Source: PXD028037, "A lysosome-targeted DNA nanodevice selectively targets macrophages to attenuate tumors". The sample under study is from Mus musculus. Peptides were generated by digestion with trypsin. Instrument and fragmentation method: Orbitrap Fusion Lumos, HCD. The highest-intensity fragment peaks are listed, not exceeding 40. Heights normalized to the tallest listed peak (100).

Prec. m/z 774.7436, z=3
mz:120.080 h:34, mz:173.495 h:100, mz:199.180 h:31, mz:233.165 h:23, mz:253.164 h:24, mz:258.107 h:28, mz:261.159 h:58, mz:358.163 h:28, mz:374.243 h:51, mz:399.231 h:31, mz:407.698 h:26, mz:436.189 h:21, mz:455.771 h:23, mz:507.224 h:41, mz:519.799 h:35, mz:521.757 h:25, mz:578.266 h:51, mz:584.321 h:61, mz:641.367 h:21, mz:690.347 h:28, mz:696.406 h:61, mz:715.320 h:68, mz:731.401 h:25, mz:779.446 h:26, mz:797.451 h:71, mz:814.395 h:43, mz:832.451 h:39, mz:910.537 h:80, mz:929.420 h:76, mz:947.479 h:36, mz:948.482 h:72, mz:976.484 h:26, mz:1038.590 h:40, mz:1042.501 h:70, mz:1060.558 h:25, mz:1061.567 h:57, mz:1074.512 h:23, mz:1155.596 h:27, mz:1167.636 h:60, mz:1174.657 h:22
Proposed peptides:
1) LRLPTDTLQELLDVHAAC[+57.0215]EK	99%
Modifications: carbamidomethylation on C18
Elemental formula: C100H168N28O33S
Monoisotopic mass: 2321.2049 Da
Precursor mass error: +1.7 ppm
Backbone bonds with an ion: 12 of 19
Source protein: Guanylate-binding protein 9 (Gbp9, Q8BTS3)
Order taken from the database: L1-D6, C18-K20
Labelled peaks:
mz:120.080 h:34 label:none, mz:173.495 h:100 label:none, mz:199.180 h:31 label:none, mz:233.165 h:23 label:none, mz:253.164 h:24 label:b2-17, mz:258.107 h:28 label:int(QE), mz:261.159 h:58 label:none, mz:358.163 h:28 label:y6^2+, mz:374.243 h:51 label:none, mz:399.231 h:31 label:b7^2+, mz:407.698 h:26 label:y7^2+, mz:436.189 h:21 label:y3, mz:455.771 h:23 label:b8^2+, mz:507.224 h:41 label:y4, mz:519.799 h:35 label:b9^2+, mz:521.757 h:25 label:y9^2+, mz:578.266 h:51 label:y5, mz:584.321 h:61 label:b10^2+, mz:641.367 h:21 label:none, mz:690.347 h:28 label:none, mz:696.406 h:61 label:b6, mz:715.320 h:68 label:y6, mz:731.401 h:25 label:none, mz:779.446 h:26 label:b7-18, mz:797.451 h:71 label:b7, mz:814.395 h:43 label:y7, mz:832.451 h:39 label:none, mz:910.537 h:80 label:b8, mz:929.420 h:76 label:y8, mz:947.479 h:36 label:none, mz:948.482 h:72 label:none, mz:976.484 h:26 label:none, mz:1038.590 h:40 label:b9, mz:1042.501 h:70 label:y9, mz:1060.558 h:25 label:none, mz:1061.567 h:57 label:none, mz:1074.512 h:23 label:none, mz:1155.596 h:27 label:y10, mz:1167.636 h:60 label:b10, mz:1174.657 h:22 label:none